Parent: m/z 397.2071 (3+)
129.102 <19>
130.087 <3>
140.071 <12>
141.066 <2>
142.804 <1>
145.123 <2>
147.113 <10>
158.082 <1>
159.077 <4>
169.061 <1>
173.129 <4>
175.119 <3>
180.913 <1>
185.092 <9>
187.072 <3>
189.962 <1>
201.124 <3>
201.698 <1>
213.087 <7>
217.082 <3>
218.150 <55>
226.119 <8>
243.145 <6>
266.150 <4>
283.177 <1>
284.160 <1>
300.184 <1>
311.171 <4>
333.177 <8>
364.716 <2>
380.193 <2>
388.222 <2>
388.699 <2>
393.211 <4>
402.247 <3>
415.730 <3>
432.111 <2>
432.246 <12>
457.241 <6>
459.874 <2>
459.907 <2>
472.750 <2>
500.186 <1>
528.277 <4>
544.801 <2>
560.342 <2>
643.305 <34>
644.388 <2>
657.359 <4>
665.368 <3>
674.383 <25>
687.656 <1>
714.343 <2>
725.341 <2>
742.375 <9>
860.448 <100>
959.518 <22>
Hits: {"ETVGENKVDAK": 0.99}
Chemical formula: C49H84N14O20
Calculated mass: 1188.5986 Da
Precursor mass error: +0.7 ppm
Cleavages seen: 8 of 10
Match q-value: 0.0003
Precursor neutral mass: 1188.599 Da
Peak annotations:
129.102  y1-H2O
130.087  y1-NH3
147.113  y1
159.077  GE-CO internal
169.061  GE-H2O internal
187.072  GE internal
201.124  y2-NH3
213.087  b2-H2O
218.150  y2
243.145  NK internal
333.177  y3
393.211  y7-H2O^2
432.246  y4
457.241  NKVD internal
560.342  y5
657.359  y6-NH3
674.383  y6
860.448  y8
959.518  y9

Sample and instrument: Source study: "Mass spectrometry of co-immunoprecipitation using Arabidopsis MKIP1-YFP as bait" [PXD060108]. Sampled organism(s): Arabidopsis thaliana. Digestion enzyme: trypsin. Instrument used: Q Exactive. Fragment peaks have been charge-reduced to 1+ wherever their charge could be determined.